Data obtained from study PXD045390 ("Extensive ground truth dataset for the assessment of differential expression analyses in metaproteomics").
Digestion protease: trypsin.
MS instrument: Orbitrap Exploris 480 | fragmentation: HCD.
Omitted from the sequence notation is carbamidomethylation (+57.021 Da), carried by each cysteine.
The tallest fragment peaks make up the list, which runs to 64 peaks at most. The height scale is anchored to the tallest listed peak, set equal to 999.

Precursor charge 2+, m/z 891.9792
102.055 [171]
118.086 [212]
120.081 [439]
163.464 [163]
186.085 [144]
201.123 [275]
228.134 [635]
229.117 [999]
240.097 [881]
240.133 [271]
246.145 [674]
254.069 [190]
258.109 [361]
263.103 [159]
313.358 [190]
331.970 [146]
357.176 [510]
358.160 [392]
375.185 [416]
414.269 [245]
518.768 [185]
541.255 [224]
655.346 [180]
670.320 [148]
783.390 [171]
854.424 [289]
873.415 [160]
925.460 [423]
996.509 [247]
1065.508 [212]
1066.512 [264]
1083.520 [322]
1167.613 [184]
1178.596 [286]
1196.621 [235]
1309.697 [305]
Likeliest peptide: AAPVTGADEIASLLVEQV
Est. probability: 99%
Mods: none
Molecular formula: C78H131N19O28
Intensity explained: 72%
Cleavages seen: 9 of 17
Neutral mass: 1781.944 Da
Residues whose order the peaks leave open: A1-P3, V4-I10
Identified fragments: imm. E = 102.055, y1+ = 118.086, internal-VT = 201.123, y2-H2O+ = 228.134, y2-NH3+ = 229.117, internal-EQ-H2O = 240.097, b3+ = 240.133, y2+ = 246.145, internal-EQ = 258.109, y3-H2O+ = 357.176, y3-NH3+ = 358.160, y3+ = 375.185, b10+ = 925.460, b11+ = 996.509, b12-H2O+ = 1065.508, b12-H2O+ M+1 = 1066.512, b12+ = 1083.520, b13-H2O+ = 1178.596, b13+ = 1196.621, b14+ = 1309.697